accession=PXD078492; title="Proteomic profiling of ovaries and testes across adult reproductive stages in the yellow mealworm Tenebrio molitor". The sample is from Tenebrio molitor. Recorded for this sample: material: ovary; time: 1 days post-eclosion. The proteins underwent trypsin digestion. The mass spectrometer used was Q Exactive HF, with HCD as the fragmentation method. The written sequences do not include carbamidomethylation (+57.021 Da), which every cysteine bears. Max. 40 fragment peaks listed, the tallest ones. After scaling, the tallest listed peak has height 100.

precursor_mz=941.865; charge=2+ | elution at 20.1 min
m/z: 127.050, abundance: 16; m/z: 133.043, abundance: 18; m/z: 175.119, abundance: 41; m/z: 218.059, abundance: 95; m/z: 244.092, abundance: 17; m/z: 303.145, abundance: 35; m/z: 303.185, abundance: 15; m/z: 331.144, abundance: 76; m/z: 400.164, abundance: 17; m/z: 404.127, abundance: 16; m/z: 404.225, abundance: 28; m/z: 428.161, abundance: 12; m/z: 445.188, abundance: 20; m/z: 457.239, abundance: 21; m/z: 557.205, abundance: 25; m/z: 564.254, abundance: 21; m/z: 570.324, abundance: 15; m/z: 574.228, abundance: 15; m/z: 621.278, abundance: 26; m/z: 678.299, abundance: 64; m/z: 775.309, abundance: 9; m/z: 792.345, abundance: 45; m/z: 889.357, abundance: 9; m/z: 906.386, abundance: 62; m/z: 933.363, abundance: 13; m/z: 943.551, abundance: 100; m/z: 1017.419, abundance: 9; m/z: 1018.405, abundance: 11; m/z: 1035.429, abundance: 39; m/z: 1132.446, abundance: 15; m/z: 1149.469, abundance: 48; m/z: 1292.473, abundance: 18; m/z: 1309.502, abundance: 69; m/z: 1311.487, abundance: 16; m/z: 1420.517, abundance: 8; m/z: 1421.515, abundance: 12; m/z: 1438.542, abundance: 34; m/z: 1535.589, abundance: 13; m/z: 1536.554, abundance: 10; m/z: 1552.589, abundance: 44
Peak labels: 175.119 = y1, 404.225 = y3, 564.254 = y4, 621.278 = y5, 678.299 = y6, 792.345 = y7, 906.386 = y8, 1035.429 = y9, 1149.469 = y10, 1309.502 = y11, 1438.542 = y12, 1552.589 = y13, 218.059 = b2, 331.144 = b3, 445.188 = b4, 574.228 = b5, 775.309 = y7-17, 889.357 = y8-17, 1017.419 = y9-18, 1018.405 = y9-17, 1132.446 = y10-17, 1292.473 = y11-17, 1421.515 = y12-17, 428.161 = b4-17, 557.205 = b5-17, 133.043 = a1, 303.145 = a3, 244.092 = int(NE), 404.127 = int(NEC)
Best hit: CGINECNENNGGCTQR [confident]
Chemical formula: C68H111N27O30S3
Theoretical neutral mass: 1881.7152 Da
Protein: PH domain-containing protein (GEV33_004640, A0A8J6HR49)
Observed mass: 1881.715 Da
Order not shown by the fragments: C1-G2, T14-Q15